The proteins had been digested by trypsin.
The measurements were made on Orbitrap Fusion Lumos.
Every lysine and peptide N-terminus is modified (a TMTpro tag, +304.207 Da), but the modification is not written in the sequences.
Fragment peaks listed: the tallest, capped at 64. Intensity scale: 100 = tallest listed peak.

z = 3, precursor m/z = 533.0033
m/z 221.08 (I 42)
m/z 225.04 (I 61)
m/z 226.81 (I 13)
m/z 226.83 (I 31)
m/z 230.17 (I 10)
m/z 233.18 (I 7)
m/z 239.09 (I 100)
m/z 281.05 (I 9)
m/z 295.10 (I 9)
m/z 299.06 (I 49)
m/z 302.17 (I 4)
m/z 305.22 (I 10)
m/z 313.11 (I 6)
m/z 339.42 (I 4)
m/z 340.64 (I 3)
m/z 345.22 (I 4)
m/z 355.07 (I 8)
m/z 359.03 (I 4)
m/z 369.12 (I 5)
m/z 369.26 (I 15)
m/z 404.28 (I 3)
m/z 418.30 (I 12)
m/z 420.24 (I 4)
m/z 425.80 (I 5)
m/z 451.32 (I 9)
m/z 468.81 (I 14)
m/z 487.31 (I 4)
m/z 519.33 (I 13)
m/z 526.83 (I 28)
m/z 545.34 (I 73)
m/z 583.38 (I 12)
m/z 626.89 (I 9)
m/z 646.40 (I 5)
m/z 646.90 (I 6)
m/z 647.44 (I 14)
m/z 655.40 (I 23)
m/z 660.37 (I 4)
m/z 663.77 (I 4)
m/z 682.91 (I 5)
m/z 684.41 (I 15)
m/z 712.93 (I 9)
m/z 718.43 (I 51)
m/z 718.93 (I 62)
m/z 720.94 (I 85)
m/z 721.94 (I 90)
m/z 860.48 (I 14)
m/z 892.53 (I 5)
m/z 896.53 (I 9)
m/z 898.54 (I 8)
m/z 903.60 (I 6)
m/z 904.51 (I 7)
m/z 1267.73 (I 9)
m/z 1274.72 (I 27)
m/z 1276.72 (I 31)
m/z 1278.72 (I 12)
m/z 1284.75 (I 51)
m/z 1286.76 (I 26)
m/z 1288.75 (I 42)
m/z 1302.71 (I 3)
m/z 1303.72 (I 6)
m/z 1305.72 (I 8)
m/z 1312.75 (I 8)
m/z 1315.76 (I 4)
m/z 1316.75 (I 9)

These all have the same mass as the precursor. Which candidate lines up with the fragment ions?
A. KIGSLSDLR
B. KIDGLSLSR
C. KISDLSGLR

Choose C, KISDLSGLR. Number of matched b and y ions: 4 for A, 3 for B and 10 for C.

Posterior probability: 99%
Ions assigned: {"tag ion": 305.22, "y3": 345.22, "b1++": 369.26, "b2++": 425.80, "b4++": 526.83, "y5": 545.34, "b5++": 583.38, "b6++": 626.89, "b7-H2O++": 646.40, "b7-H2O++ isotope": 646.90, "b7++": 655.40, "y6": 660.37, "y8": 860.48}